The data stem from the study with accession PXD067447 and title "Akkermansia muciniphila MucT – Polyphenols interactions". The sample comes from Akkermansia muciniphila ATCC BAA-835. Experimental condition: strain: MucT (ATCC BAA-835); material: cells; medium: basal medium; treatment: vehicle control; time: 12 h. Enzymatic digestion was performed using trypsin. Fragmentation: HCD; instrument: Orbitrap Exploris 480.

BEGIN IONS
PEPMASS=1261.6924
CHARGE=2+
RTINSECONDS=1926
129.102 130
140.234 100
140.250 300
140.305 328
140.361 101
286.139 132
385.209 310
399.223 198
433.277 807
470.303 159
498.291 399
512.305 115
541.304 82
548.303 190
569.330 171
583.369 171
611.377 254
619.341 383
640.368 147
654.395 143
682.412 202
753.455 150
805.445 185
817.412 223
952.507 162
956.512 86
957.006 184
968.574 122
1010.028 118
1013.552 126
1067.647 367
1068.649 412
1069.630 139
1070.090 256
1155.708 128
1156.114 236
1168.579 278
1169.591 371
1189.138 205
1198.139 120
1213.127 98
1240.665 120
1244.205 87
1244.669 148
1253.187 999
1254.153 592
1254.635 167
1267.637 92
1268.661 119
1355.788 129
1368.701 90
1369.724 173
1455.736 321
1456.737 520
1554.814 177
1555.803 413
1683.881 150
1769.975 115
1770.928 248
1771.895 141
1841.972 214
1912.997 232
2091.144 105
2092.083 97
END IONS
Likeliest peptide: VLGDLIAASKVSTVSEFSVADGKTK
How sure: confident, 99%
Chemical formula: C111H188N28O38
Monoisotopic mass: 2521.3639 Da
Matched intensity: 54%
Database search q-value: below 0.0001
Organism: Akkermansia muciniphila
Measured neutral mass: 2521.370 Da
Stretches of unproven order: V1-D4, S9-K10, S15-E16, S18-V19, G22-K25
Assigned peaks: 129.102 [y(1)-H2O], 286.139 [int(LGD)], 385.209 [b(4)], 399.223 [int(LGDL)], 433.277 [y(4)], 498.291 [b(5)], 548.303 [y(5)], 569.330 [b(12)-NH3^2], 611.377 [b(6)], 619.341 [y(6)], 682.412 [b(7)], 753.455 [b(8)], 805.445 [y(8)], 952.507 [y(9)], 956.512 [y(19)^2], 957.006 [y(19)^2 M+1], 968.574 [b(10)], 1067.647 [b(11)], 1068.649 [b(11) M+1], 1168.579 [y(11)], 1169.591 [y(11) M+1], 1253.187 [precursor-NH3^2], 1267.637 [y(12)], 1368.701 [y(13)], 1455.736 [y(14)], 1456.737 [y(14) M+1], 1554.814 [y(15)]